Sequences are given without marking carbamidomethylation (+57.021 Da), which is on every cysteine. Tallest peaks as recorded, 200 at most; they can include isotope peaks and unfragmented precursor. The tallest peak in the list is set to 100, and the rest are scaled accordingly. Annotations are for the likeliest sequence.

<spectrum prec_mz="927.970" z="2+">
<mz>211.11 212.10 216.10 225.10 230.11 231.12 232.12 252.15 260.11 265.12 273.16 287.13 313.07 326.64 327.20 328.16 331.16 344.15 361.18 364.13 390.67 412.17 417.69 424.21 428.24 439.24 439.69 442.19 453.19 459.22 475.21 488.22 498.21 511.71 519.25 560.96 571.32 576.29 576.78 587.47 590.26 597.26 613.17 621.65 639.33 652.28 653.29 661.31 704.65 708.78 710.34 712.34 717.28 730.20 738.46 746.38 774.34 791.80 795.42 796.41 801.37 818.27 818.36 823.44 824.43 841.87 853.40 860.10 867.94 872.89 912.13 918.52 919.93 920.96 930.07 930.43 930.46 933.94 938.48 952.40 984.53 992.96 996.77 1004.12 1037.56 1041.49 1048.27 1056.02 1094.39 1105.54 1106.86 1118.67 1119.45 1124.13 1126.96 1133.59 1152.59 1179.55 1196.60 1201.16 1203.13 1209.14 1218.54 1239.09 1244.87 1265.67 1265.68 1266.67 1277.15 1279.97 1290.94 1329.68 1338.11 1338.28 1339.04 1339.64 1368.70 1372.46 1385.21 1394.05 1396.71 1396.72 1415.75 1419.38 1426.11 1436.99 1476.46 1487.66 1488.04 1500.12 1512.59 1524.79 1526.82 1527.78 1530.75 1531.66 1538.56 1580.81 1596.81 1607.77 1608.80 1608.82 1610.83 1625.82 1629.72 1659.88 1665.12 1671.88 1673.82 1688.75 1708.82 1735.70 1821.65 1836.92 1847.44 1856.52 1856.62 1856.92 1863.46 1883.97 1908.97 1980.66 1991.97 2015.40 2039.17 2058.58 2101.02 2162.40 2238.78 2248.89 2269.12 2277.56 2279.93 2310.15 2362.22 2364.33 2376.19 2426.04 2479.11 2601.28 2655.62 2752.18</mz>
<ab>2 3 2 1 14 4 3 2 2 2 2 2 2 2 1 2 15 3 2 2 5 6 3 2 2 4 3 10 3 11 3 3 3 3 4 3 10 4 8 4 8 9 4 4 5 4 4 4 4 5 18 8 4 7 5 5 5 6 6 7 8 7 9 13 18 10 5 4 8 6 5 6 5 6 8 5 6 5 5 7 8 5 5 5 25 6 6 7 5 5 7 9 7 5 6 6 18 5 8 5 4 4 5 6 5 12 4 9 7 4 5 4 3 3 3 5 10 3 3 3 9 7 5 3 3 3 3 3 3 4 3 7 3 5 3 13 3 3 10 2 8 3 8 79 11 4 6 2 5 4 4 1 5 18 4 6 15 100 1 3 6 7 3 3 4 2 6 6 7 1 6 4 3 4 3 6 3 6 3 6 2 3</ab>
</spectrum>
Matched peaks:
y2-18	212.10
y2	230.11
y2 isotope	231.12
y3	331.16
y4-17	442.19
y4	459.22
internal DLMQ	488.22
y5	590.26
b6	597.26
b7	710.34
y7	818.36
b8	823.44
b9	1037.56
b10	1152.59
b11	1265.67
b11 isotope	1266.67
y11-18	1368.70
b12	1396.72
b13	1524.79
b14-17	1608.80
b14	1625.82
Rank 1: DPAQGQLLK[hydroxyisobutyryl]DLMQTPN (good, 90%)
PTMs: hydroxyisobutyrylation on K9; Molecular formula: C79H131N21O28S; Theoretical neutral mass: 1853.9193 Da; Intensity explained: 25%; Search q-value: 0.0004; Protein: Glycerol-3-phosphate dehydrogenase [NAD(+)], cytoplasmic (Gpd1, P13707); Protein positions: 170-185; Protein's organism: Mus musculus; Termini: one end was not made by the enzyme; Order not fixed by the main ion series: D1-Q6, P15-N16

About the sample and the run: The sample was obtained from Mus musculus. Experimental condition: material: kidney. Cleaved with trypsin. The instrument used was timsTOF Pro. Note that fragments of known charge are reported as if singly charged.